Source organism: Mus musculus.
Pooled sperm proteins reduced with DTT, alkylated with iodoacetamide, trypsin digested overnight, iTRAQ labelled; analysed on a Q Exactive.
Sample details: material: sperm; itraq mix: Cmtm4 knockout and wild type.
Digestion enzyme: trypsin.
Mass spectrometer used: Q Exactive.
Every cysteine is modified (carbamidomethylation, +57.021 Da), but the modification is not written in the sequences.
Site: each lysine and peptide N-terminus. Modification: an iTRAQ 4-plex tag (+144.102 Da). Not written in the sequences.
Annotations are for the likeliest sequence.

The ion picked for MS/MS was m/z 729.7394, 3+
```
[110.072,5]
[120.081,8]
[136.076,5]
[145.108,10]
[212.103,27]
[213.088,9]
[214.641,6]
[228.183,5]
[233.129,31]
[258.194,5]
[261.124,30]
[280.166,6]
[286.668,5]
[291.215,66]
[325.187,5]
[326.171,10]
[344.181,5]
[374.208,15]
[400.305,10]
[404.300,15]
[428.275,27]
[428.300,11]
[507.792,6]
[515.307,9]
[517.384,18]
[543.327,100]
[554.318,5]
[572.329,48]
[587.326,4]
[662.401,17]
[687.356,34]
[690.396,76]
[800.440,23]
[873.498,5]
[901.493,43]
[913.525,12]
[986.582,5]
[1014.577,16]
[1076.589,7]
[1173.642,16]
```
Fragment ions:
291.215,y1
428.275,y2
214.641,y2^2
515.307,y3
572.329,y4
286.668,y4^2
687.356,y5
344.181,y5^2
800.440,y6
913.525,y7
1076.589,y8
1173.642,y9
587.326,y9^2
258.194,b1
428.300,b3
543.327,b4
690.396,b5
901.493,b7
1014.577,b8
554.318,y4-H2O
400.305,a3
662.401,a5
873.498,a7
986.582,a8
212.103,PN internal
233.129,PY-CO internal
261.124,PY internal
325.187,PNL internal
374.208,LPY internal
110.072,Imm-H
120.081,Imm-F
136.076,Imm-Y
145.108,cleaved tag
Proposed peptide: LGLDFPNLPYLIDGSHK
Confidence: firm, 99%
Elemental formula: C97[13C]6H159N23[15N]2O27 | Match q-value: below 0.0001 | Order not shown by the fragments: G2-L3, P6-N7